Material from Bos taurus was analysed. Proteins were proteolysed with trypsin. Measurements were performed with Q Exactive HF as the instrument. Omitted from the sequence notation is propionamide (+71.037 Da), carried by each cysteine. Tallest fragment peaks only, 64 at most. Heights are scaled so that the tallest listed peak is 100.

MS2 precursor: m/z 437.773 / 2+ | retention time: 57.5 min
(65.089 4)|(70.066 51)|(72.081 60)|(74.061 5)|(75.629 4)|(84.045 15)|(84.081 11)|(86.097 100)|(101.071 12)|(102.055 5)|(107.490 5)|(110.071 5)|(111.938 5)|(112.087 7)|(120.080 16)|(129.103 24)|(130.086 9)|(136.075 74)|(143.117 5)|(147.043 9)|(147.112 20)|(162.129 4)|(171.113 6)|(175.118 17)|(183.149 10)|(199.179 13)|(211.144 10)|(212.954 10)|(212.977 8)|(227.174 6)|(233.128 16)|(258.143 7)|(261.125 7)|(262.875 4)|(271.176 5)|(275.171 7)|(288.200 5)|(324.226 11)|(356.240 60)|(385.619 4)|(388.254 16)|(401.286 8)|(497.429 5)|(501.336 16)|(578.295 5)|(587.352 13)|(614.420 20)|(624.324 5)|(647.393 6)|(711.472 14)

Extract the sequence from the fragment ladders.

The uncharged mass of the precursor at m/z 437.773 (2+) is 873.531 Da.

Starting from water plus a proton (19.018), the y series reads from the C-terminus:
y1 147.112: +128.094 = K
y2 275.171: +128.059 = Q
y3 388.254: +113.083 = L/I
y4 501.336: +113.082 = L/I
y5 614.420: +113.084 = L/I
y6 711.472: +97.052 = P
Last y ion to MH+: 163.07 = Y

Peptide matched to the spectrum: YPLLLQK, computed mass 873.532 Da. Caveat: nothing in these steps tells L from I.

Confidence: 99%
Fragment matches:
* 70.066 = P immonium
* 84.045 = Q-17 immonium
* 84.081 = K-17 immonium
* 86.097 = L/I immonium
* 101.071 = Q immonium
* 129.103 = y1-18
* 130.086 = y1-17
* 136.075 = Y immonium
* 147.112 = y1
* 183.149 = internal PL-28
* 199.179 = internal LL-28
* 211.144 = internal PL
* 227.174 = internal LL
* 233.128 = a2
* 258.143 = y2-17
* 261.125 = b2
* 275.171 = y2
* 324.226 = internal PLL
* 356.240 = y6^2+
* 388.254 = y3
* 501.336 = y4
* 614.420 = y5
* 711.472 = y6